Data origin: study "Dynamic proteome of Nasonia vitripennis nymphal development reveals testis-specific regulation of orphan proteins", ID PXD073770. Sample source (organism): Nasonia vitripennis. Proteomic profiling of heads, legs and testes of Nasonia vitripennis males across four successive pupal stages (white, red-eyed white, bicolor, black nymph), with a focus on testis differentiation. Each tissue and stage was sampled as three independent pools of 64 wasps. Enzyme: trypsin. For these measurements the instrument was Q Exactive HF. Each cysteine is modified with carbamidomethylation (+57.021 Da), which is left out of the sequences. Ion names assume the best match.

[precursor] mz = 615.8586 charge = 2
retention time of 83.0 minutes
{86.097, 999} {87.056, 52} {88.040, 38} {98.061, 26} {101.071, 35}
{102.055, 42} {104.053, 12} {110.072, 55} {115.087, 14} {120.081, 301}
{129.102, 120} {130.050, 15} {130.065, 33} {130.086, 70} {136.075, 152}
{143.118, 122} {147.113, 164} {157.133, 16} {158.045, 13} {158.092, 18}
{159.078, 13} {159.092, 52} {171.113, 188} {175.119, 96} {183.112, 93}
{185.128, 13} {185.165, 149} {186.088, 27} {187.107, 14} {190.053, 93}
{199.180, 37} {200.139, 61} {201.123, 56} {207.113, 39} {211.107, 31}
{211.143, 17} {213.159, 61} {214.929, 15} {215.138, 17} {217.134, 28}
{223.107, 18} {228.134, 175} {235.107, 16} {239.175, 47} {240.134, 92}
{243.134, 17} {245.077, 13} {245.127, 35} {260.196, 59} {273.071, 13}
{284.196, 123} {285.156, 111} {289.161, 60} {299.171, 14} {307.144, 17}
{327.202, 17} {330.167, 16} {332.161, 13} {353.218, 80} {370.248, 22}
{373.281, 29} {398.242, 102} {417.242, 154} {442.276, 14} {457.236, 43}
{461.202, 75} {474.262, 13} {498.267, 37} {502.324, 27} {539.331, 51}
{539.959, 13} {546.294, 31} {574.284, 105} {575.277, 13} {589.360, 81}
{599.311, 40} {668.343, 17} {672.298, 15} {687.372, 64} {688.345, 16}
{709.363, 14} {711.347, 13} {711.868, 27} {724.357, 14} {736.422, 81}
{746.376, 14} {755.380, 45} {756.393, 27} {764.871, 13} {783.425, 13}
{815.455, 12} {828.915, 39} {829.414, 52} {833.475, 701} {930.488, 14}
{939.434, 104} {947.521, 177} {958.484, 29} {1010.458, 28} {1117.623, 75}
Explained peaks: {"147.113": "y1", "260.196": "y2", "373.281": "y3", "502.324": "y4", "589.360": "y5", "736.422": "y6", "833.475": "y7", "417.242": "y7++", "947.521": "y8", "474.262": "y8++", "1117.623": "y10", "171.113": "b2", "284.196": "b3", "398.242": "b4", "129.102": "y1-H2O", "130.086": "y1-NH3", "930.488": "y8-NH3", "143.118": "a2", "200.139": "int(LN-CO)", "207.113": "int(FS-CO)", "215.138": "int(EI-CO)", "217.134": "int(PF-CO)", "228.134": "int(LN)", "235.107": "int(FS)", "243.134": "int(EI)", "245.127": "int(PF)", "285.156": "int(GLN)", "330.167": "int(SEI)", "332.161": "int(PFS)", "461.202": "int(PFSE)", "574.284": "int(PFSEI)", "687.372": "int(PFSEIL)", "86.097": "Imm-L/I", "87.056": "Imm-N", "102.055": "Imm-E", "120.081": "Imm-F"}
Putative peptide: LGLNPFSEILK
Chance of being right: 99%
Theoretical neutral mass: 1229.7020 Da
Share of listed intensity explained: 66%
Stretches of unproven order: none